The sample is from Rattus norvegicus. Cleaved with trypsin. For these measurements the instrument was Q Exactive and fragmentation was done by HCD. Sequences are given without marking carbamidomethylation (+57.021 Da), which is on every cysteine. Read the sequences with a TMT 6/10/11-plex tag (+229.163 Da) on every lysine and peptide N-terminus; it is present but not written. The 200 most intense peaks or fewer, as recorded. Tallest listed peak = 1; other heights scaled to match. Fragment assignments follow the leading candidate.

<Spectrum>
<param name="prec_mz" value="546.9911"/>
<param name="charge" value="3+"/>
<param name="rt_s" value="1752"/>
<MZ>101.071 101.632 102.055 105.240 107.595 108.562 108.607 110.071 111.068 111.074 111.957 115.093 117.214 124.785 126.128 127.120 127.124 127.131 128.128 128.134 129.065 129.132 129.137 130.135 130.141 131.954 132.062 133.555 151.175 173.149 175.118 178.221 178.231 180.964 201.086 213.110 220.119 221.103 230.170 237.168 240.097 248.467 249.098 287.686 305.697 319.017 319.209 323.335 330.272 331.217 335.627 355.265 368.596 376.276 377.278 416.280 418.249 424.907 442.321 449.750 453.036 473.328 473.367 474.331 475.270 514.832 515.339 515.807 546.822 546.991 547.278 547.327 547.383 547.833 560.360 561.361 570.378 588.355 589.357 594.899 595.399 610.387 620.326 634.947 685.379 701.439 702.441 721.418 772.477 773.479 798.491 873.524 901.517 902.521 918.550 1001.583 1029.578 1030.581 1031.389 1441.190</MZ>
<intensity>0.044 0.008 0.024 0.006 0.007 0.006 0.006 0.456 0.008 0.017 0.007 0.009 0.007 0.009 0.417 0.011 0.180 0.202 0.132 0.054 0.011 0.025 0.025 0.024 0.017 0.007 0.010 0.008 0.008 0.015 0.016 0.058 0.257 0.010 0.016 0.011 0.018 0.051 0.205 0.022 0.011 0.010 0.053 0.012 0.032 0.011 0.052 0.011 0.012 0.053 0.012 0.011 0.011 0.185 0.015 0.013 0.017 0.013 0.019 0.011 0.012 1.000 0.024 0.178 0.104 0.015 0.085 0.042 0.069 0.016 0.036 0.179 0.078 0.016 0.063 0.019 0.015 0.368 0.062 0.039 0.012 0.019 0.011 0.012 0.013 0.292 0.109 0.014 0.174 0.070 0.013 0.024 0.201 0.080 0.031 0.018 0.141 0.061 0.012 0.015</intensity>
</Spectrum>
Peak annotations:
101.071: imm Q
102.055: imm E
110.071: imm H
111.074: imm H 13C
126.128: tag reporter
127.120: tag reporter
127.124: tag reporter
127.131: tag reporter
128.128: tag reporter
128.134: tag reporter
129.132: tag reporter
129.137: tag reporter
130.135: tag reporter
130.141: tag reporter
201.086: int(AE)
230.170: intact tag
237.168: y2++
305.697: y3++
331.217: b1+
376.276: y1+
377.278: y1+ 13C
418.249: b2+
473.328: y2+
474.331: y2+ 13C
475.270: b3+
546.991: p+++
560.360: a4+
561.361: a4+ 13C
588.355: b4+
589.357: b4+ 13C
610.387: y3+
701.439: b5+
702.441: b5+ 13C
721.418: y4-NH3+
772.477: b6+
773.479: b6+ 13C
873.524: a7+
901.517: b7+
902.521: b7+ 13C
1001.583: a8+
1029.578: b8+
1030.581: b8+ 13C
Best match: TSGLLAEQHPK
Posterior probability: 0.99
Could also be: none
Modified residues: only the fixed ones
Cleavages seen: 10 of 10
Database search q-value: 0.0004
Source protein: Dynein axonemal heavy chain 12 (Dnah12, Q923J6)
Position in protein: 3007-3017
Protein's organism: Rattus norvegicus